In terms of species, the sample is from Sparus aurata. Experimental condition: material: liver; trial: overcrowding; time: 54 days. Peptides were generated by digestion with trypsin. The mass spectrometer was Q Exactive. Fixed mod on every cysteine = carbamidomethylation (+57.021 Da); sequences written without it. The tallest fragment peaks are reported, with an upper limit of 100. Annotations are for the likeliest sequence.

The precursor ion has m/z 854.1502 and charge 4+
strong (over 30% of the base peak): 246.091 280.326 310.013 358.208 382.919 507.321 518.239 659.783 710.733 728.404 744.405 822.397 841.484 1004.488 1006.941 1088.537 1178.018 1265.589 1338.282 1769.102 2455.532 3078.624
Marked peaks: y3 +PNK at 358.208 | y4 +C at 518.239 | y6 +LI at 744.405 | y10 at 1265.589 | y17^2+ at 1004.488 | y19^2+ +PA at 1088.537 | b13-17^2+ at 659.783
Candidate: HTIVDENSNGNGPAWASGVNKDDYQLICPNK
Match confidence: 0.60
Lower-ranked matches: something else (0.40)
Precursor neutral mass: 3412.572 Da